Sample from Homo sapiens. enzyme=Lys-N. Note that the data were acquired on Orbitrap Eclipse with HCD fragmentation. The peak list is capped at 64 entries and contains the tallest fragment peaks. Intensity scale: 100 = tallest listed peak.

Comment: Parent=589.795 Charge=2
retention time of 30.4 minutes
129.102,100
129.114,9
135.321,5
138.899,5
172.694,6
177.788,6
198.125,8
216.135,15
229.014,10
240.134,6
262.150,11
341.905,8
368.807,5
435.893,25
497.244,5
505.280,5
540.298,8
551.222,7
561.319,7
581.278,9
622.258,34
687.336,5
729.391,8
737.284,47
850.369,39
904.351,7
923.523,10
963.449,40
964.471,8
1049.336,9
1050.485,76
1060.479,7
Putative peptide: KSLLDAC[+57.0215]ESR
Chance of being right: 0.99
Modifications: carbamidomethylation on C7; Molecular formula: C47H83N15O18S; Explained intensity: 55%; Protein: Spectrin beta chain, non-erythrocytic 1 (SPTBN1, Q01082); Protein's organism: Homo sapiens; Precursor neutral mass: 1177.575 Da; Cleavage: one end was not made by the enzyme; Order taken from the database: C7-E8, S9-R10
Peak annotations:
129.102,100 unknown
129.114,9 imm. R
135.321,5 unknown
138.899,5 unknown
172.694,6 unknown
177.788,6 unknown
198.125,8 b2-H2O
216.135,15 b2
229.014,10 unknown
240.134,6 unknown
262.150,11 y2
341.905,8 unknown
368.807,5 unknown
435.893,25 unknown
497.244,5 unknown
505.280,5 unknown
540.298,8 b5-NH3
551.222,7 y4
561.319,7 unknown
581.278,9 parent-NH3^2+
622.258,34 y5
687.336,5 unknown
729.391,8 unknown
737.284,47 y6
850.369,39 y7
904.351,7 unknown
923.523,10 unknown
963.449,40 y8
964.471,8 unknown
1049.336,9 unknown
1050.485,76 y9
1060.479,7 unknown